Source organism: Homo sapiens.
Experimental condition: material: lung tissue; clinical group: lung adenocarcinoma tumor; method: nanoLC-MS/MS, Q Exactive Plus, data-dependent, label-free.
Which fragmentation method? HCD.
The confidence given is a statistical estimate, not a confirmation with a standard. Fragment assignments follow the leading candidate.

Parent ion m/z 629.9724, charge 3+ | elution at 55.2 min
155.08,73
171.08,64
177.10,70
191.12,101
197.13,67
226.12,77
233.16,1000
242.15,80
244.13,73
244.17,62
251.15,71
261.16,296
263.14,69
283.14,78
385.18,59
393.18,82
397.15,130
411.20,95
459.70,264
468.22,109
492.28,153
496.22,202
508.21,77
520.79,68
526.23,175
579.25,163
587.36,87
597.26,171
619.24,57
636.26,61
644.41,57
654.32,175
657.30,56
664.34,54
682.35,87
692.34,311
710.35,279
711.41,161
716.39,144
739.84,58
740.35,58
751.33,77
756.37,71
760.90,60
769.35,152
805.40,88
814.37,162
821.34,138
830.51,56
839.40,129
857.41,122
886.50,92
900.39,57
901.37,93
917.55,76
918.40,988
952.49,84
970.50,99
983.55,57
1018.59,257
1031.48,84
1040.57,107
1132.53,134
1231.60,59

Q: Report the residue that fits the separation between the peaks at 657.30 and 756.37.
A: The spacing comes out at 99.07. That corresponds to valine (V), residue mass 99.07.

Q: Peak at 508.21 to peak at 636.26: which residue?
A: A residue mass of 128.06, that of glutamine (Q), matches the observed gap of 128.05.

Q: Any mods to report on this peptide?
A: Yes; deamidation on N4.

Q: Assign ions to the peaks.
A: {"y3": 393.18, "y4": 508.21, "y5": 636.26, "y7": 821.34, "y8": 918.40, "y8++": 459.70, "y9": 1031.48, "y10": 1132.53, "y11": 1231.60, "y15++": 814.37, "b2": 261.16, "b6": 657.30, "b7": 756.37, "b8": 857.41, "b9": 970.50, "y5-NH3": 619.24, "y8-H2O": 900.39, "y8-NH3": 901.37, "b8-H2O": 839.40, "b9-H2O": 952.49, "b14-NH3++": 739.84, "a2": 233.16, "internal PG": 155.08, "internal DK": 244.13, "internal PGQ": 283.14, "internal SN(deam)GH": 397.15, "internal PGQQ": 411.20, "internal PGQQD": 526.23, "internal PGQQDK": 654.32, "b14-NH3++ iso1": 740.35}

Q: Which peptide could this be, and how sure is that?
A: FLSN(deam)GHVTIPGQQDKDM - high

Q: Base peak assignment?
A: m/z 233.16, ion a2, the first 2 residues (FL), charge 1+, minus CO.

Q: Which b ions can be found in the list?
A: b2, b6, b7, b8 and b9.